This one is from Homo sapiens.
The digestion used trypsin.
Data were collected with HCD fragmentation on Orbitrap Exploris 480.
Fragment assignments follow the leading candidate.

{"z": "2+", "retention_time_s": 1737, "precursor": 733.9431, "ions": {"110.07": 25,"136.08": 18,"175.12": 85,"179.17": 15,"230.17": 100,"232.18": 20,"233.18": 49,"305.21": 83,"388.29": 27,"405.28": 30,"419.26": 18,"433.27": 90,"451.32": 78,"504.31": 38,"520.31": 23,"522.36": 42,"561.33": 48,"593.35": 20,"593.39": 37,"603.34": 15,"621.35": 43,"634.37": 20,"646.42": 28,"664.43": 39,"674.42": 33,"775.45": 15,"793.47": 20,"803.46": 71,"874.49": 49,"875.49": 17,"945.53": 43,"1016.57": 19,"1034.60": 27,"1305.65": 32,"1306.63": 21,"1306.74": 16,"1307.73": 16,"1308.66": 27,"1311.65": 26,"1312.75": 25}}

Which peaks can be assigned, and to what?
451.32 y1 | 522.36 y2 | 593.39 y3 | 664.43 y4 | 793.47 y5 | 433.27 b1 | 504.31 b2 | 561.33 b3 | 674.42 b4 | 803.46 b5 | 874.49 b6 | 945.53 b7 | 1016.57 b8 | 646.42 y4-H2O | 405.28 a1 | 305.21 cleaved tag

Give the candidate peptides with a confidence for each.
- (+304.21)-QAGLEAAAK(+304.21) [0.99]